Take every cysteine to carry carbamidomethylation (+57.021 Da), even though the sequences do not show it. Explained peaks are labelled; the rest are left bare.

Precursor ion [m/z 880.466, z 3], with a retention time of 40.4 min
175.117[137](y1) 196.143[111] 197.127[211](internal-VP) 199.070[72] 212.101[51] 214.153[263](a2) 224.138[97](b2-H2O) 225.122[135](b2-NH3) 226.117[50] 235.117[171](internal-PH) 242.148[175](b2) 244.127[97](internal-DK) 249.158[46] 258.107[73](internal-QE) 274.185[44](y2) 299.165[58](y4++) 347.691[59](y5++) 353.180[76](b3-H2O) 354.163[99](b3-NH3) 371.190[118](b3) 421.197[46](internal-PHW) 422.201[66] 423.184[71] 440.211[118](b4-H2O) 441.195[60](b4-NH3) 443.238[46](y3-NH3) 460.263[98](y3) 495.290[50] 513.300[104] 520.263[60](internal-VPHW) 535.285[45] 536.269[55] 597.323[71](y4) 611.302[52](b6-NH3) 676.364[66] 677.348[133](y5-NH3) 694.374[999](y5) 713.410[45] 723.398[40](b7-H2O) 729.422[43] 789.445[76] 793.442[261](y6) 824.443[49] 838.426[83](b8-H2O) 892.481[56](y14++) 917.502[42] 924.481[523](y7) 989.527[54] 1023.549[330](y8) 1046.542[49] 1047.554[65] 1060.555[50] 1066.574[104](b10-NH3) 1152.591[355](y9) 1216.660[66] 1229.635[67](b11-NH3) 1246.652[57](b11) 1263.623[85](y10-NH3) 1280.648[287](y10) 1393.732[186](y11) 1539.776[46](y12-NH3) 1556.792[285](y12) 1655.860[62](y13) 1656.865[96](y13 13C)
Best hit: QLESIGLDKVYLQEVMVPHWVR
Conf.: very strong, 99%
Monoisotopic mass: 2638.3941 Da | Bonds covered: 16 of 21 | Protein: Carboxypeptidase Q (Fjoh_3518, A5FE42) | Location: 71-92 | Order not fixed by the main ion series: Q1-L2, S4-D8

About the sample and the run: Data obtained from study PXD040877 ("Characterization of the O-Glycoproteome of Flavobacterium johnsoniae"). Species: Flavobacterium johnsoniae UW101. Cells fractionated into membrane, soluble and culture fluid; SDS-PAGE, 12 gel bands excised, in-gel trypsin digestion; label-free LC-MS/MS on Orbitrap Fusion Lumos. The sample: strain: UW101; material: soluble fraction; extract: SDS-PAGE gel bands, trypsin digest. Protein digestion was performed with trypsin. Spectra were acquired on Orbitrap Fusion Lumos.